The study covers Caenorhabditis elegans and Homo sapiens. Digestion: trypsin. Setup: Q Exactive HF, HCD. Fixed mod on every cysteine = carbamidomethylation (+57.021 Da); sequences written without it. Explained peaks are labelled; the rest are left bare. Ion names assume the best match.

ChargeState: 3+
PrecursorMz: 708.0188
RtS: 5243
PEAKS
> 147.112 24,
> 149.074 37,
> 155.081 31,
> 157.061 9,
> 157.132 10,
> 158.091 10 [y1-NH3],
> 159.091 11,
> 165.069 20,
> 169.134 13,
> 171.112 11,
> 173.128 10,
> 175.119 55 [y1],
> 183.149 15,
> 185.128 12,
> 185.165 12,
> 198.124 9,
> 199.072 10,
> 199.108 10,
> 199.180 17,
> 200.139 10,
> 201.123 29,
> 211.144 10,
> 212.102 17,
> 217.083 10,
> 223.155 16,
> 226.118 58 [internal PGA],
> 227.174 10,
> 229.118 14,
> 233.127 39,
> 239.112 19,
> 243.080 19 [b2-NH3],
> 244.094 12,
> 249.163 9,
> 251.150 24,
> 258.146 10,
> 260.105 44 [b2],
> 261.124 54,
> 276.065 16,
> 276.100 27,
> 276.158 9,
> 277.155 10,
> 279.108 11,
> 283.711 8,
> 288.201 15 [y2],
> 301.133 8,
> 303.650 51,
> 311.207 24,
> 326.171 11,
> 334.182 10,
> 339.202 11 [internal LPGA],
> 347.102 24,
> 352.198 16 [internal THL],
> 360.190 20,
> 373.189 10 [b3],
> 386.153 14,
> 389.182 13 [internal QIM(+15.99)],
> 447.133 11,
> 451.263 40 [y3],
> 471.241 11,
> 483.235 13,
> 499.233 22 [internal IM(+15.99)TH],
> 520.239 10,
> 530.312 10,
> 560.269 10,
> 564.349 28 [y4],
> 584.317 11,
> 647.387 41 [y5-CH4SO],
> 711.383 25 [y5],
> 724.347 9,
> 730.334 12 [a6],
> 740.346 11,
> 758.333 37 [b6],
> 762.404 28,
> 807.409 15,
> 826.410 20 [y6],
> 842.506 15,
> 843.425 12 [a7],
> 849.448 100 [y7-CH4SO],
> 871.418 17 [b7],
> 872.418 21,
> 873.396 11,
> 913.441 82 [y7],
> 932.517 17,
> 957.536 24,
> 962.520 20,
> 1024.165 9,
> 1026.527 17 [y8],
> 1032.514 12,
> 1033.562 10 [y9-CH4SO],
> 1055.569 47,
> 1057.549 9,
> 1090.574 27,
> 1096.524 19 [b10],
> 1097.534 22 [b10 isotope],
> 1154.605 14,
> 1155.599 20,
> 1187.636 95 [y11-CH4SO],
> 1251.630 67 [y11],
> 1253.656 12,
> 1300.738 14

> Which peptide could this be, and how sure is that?
1) MQIM(+15.99)THLPGAISDM(+15.99)IYIR 98%

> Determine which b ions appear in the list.
b2, b3, b6, b7 and b10.

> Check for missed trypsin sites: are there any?
No.